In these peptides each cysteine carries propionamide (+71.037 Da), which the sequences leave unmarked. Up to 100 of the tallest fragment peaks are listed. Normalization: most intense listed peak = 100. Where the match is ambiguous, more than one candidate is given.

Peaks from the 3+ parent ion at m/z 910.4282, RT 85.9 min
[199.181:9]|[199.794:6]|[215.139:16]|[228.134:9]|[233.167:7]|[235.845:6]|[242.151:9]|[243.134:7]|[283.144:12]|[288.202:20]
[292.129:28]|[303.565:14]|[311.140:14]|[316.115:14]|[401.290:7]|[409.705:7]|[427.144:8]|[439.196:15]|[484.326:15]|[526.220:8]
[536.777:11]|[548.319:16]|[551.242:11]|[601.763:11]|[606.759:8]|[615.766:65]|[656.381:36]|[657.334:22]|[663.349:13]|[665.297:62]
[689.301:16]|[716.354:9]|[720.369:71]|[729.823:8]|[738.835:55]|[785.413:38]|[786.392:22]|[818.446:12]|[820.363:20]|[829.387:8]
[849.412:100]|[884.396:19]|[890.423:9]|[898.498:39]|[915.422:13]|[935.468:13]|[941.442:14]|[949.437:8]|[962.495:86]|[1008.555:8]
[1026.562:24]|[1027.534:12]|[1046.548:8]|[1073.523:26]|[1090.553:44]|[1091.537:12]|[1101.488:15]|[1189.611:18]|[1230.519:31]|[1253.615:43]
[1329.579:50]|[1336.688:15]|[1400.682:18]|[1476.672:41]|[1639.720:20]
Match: KDYHIEEGEEVFYQLEGDM(ox)LLR
Certainty: 0.99
Runners-up: none found
Modifications: oxidation on M19; Theoretical neutral mass: 2728.2690 Da; Mass error: -2.3 ppm; Share of listed intensity explained: 82%; Bonds covered: 15 of 21; Source protein: 3-hydroxyanthranilate 3,4-dioxygenase (HAAO, Q0VCA8); Protein positions: 44-65; Taxon: Bos taurus; Measured neutral mass: 2728.263 Da; Stretches of unproven order: K1-D2, Y3-I5, G8-E9, L21-R22
Interpreted peaks: y2 288.202, y3 401.290, y4 548.319, y5 663.349, y6 720.369, y7 849.412, y8 962.495, y9 1090.553, y10 1253.615, y11 1400.682, y20^3+ 829.387, b5 657.334, b7 915.422, b9 1101.488, b9^2+ 551.242, b10 1230.519, b10^2+ 615.766, b11 1329.579, b11^2+ 665.297, b12 1476.672, b12^2+ 738.835, b13 1639.720, b13^2+ 820.363, b14^2+ 884.396, y4-64 484.326, y7-64 785.413, y8-64 898.498, y9-64 1026.562, y9-17 1073.523, y9-18^2+ 536.777, y10-64 1189.611, y11-64 1336.688, b10-18^2+ 606.759, b12-18^2+ 729.823, int(IE-28) 215.139, int(QL) 242.151, int(IE) 243.134, int(FY-28) 283.144, int(YQ) 292.129, int(FY) 311.140, int(EEG) 316.115, int(FYQ) 439.196

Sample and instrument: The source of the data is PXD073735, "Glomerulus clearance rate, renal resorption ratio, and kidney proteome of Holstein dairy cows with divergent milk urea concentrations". The origin of the sample is Bos taurus. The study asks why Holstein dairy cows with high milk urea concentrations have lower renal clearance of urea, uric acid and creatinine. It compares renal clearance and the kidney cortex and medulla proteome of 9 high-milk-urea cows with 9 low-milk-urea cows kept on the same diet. Sample conditions: strain: German Holstein; material: kidney cortex and medulla; medium: total mixed ration, 15% crude protein. Protein cleavage by trypsin. MS/MS acquired on Q Exactive HF.